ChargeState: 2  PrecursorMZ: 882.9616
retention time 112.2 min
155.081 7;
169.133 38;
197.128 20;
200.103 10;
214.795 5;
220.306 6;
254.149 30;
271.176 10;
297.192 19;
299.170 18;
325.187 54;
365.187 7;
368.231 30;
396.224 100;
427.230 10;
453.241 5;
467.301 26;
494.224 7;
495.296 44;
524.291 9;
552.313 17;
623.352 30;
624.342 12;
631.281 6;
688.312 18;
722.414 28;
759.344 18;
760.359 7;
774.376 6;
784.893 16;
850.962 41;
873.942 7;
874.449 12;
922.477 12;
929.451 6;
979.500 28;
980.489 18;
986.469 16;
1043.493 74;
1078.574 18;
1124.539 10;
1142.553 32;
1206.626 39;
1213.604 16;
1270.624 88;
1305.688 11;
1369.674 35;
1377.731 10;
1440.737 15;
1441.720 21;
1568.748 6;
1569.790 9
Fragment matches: {"y3 +M[Oxidation]AK": 365.187, "y4 +E": 494.224, "y5 +H": 631.281, "y6 +G": 688.312, "y7 +A": 759.344, "y9 +GI": 929.451, "y10 +G": 986.469, "y11 +G": 1043.493, "y12 +V": 1142.553, "y13 +A": 1213.604, "y14 +G": 1270.624, "y15 +V": 1369.674, "y16 +A": 1440.737, "y18++ +GA": 784.893, "b2 +PV": 197.128, "b3 +G": 254.149, "b4 +A": 325.187, "b5 +A": 396.224, "b6 +V": 495.296, "b7 +G": 552.313, "b8 +A": 623.352, "b9 +V": 722.414, "b18++": 774.376, "y10-CH4SO": 922.477, "y11-CH4SO": 979.500, "y12-H2O": 1124.539, "y14-CH4SO": 1206.626, "y15-CH4SO": 1305.688, "a2": 169.133, "a4": 297.192, "a5": 368.231, "precursor-CH4SO++": 850.962, "precursor-H2O++": 873.942, "precursor-NH3++": 874.449, "internal GAA": 200.103, "internal VGAA": 299.170}
Interpretation: PVGAAVGAVGGGIAGHEM[Oxidation]AK
Match confidence: fairly high
Molecular formula: C75H125N23O24S; Monoisotopic mass: 1763.8989 Da; Precursor mass error: +5.5 ppm; Backbone bonds with an ion: 16 of 19; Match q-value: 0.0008; Cleavage: one end was not made by the enzyme; Residues whose order the peaks leave open: P1-V2, G12-I13, A19-K20

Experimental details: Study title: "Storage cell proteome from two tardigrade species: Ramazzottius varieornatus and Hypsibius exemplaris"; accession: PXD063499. Organisms in this study: Ramazzottius varieornatus and Hypsibius exemplaris. Experimental condition: material: storage cells; treatment: starved 48 h. Protease for the digest: trypsin. Mass spectrometer: Orbitrap Exploris 480. Fragmentation method: HCD.